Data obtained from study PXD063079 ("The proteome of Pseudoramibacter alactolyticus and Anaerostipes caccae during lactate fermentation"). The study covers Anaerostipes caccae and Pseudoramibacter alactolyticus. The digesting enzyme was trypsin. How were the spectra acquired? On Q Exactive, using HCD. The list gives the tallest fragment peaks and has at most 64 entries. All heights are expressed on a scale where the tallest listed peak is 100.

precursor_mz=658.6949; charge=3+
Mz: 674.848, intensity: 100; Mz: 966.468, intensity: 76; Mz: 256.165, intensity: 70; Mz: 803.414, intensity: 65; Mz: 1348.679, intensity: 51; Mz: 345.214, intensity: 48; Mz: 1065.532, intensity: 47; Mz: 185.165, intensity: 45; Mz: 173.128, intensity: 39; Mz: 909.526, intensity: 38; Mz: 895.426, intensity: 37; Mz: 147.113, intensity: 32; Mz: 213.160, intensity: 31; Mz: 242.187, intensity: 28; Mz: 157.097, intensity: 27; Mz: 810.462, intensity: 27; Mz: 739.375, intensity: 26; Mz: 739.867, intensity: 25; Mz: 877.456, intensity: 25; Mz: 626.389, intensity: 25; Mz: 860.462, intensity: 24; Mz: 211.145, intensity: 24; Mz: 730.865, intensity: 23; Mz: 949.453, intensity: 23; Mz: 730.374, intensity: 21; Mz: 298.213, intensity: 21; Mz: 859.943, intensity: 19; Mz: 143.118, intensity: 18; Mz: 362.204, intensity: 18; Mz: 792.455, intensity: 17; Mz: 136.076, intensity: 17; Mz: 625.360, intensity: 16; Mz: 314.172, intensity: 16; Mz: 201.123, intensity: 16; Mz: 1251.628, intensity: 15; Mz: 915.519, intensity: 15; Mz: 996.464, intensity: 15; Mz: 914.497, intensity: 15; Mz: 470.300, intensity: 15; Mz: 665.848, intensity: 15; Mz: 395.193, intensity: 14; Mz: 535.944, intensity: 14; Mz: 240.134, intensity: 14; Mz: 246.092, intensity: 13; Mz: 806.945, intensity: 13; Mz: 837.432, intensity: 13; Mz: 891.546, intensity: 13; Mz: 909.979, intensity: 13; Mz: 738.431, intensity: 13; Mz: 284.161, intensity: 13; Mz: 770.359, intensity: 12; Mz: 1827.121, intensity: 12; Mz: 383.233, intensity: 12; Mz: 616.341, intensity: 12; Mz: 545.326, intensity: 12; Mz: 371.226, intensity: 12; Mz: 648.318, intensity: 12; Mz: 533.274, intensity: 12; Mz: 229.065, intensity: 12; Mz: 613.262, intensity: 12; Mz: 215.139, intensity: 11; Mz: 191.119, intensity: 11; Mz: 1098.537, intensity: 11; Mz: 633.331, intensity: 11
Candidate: GVVLKEPSVVAFDRDTNK
Estimated probability: 99%
Theoretical neutral mass: 1973.0582 Da; Share of listed intensity explained: 64%; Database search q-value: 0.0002; Taxon: Anaerostipes caccae
Identified fragments:
Mz: 674.848, intensity: 100, id: y(12)²⁺; Mz: 966.468, intensity: 76, id: y(8); Mz: 256.165, intensity: 70, id: b(3); Mz: 803.414, intensity: 65, id: y(14)²⁺; Mz: 1348.679, intensity: 51, id: y(12); Mz: 345.214, intensity: 48, id: unassigned; Mz: 1065.532, intensity: 47, id: y(9); Mz: 185.165, intensity: 45, id: VL-CO internal; Mz: 173.128, intensity: 39, id: unassigned; Mz: 909.526, intensity: 38, id: b(9); Mz: 895.426, intensity: 37, id: y(7); Mz: 147.113, intensity: 32, id: y(1); Mz: 213.160, intensity: 31, id: VL internal; Mz: 242.187, intensity: 28, id: LK internal; Mz: 157.097, intensity: 27, id: b(2); Mz: 810.462, intensity: 27, id: b(8); Mz: 739.375, intensity: 26, id: y(13)²⁺; Mz: 739.867, intensity: 25, id: unassigned; Mz: 877.456, intensity: 25, id: unassigned; Mz: 626.389, intensity: 25, id: b(6); Mz: 860.462, intensity: 24, id: unassigned; Mz: 211.145, intensity: 24, id: unassigned; Mz: 730.865, intensity: 23, id: y(13)-NH3²⁺; Mz: 949.453, intensity: 23, id: y(8)-NH3; Mz: 730.374, intensity: 21, id: y(13)-H2O²⁺; Mz: 298.213, intensity: 21, id: unassigned; Mz: 859.943, intensity: 19, id: y(15)²⁺; Mz: 143.118, intensity: 18, id: unassigned; Mz: 362.204, intensity: 18, id: y(3); Mz: 792.455, intensity: 17, id: b(8)-H2O; Mz: 136.076, intensity: 17, id: unassigned; Mz: 625.360, intensity: 16, id: unassigned; Mz: 314.172, intensity: 16, id: unassigned; Mz: 201.123, intensity: 16, id: unassigned; Mz: 1251.628, intensity: 15, id: y(11); Mz: 915.519, intensity: 15, id: unassigned; Mz: 996.464, intensity: 15, id: unassigned; Mz: 914.497, intensity: 15, id: b(17)²⁺; Mz: 470.300, intensity: 15, id: VLKE internal; Mz: 665.848, intensity: 15, id: y(12)-H2O²⁺; Mz: 395.193, intensity: 14, id: unassigned; Mz: 535.944, intensity: 14, id: unassigned; Mz: 240.134, intensity: 14, id: unassigned; Mz: 246.092, intensity: 13, id: unassigned; Mz: 806.945, intensity: 13, id: b(15)²⁺; Mz: 837.432, intensity: 13, id: unassigned; Mz: 891.546, intensity: 13, id: b(9)-H2O; Mz: 909.979, intensity: 13, id: unassigned; Mz: 738.431, intensity: 13, id: unassigned; Mz: 284.161, intensity: 13, id: PSV internal; Mz: 770.359, intensity: 12, id: unassigned; Mz: 1827.121, intensity: 12, id: unassigned; Mz: 383.233, intensity: 12, id: unassigned; Mz: 616.341, intensity: 12, id: unassigned; Mz: 545.326, intensity: 12, id: unassigned; Mz: 371.226, intensity: 12, id: LKE internal; Mz: 648.318, intensity: 12, id: unassigned; Mz: 533.274, intensity: 12, id: y(9)²⁺; Mz: 229.065, intensity: 12, id: unassigned; Mz: 613.262, intensity: 12, id: unassigned; Mz: 215.139, intensity: 11, id: unassigned; Mz: 191.119, intensity: 11, id: unassigned; Mz: 1098.537, intensity: 11, id: unassigned; Mz: 633.331, intensity: 11, id: y(5)